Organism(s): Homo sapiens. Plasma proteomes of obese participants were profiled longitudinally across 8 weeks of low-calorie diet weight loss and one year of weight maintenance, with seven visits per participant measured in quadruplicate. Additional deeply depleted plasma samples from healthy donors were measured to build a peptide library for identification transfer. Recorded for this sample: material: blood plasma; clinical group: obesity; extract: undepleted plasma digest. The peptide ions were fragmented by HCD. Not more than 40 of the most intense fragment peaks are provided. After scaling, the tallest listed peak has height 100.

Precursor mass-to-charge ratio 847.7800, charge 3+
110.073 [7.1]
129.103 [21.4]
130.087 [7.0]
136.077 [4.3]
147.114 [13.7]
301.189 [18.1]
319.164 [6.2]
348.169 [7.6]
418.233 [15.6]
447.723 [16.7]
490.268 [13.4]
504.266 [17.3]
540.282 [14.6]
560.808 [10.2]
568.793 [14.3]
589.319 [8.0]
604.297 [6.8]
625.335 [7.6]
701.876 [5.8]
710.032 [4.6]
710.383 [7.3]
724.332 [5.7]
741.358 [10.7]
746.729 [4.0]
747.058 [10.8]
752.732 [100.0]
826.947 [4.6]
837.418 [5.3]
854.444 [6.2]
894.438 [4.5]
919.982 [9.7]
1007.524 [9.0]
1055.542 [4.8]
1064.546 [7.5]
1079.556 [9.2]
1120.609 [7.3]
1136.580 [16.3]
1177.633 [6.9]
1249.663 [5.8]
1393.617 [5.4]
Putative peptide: ERKAEEEHLGILGPQLHADVGDK
Assignment confidence: 99%
Alternatives: n/a
Mass error: +7.8 ppm | Share of listed intensity explained: 67% | Backbone bonds with an ion: 12 of 22 | Order not fixed by the main ion series: E1-R2, A4-L9, G10-I11, P14-Q15, A18-D19, G21-D22
Labelled peaks: 110.073 -> imm(H); 129.103 -> y1-H2O; 130.087 -> y1-NH3; 147.114 -> y1; 319.164 -> y3; 418.233 -> y4; 540.282 -> y10 2+; 568.793 -> y11 2+; 604.297 -> y6; 625.335 -> y12 2+; 701.876 -> y14-NH3 2+; 710.032 -> y20 3+; 710.383 -> y14 2+; 724.332 -> y7-NH3; 741.358 -> y7; 752.732 -> y21 3+; 826.947 -> y16-NH3 2+; 837.418 -> y8-NH3; 854.444 -> y8; 1055.542 -> y20-H2O 2+; 1064.546 -> y20 2+; 1079.556 -> y10; 1136.580 -> y11; 1249.663 -> y12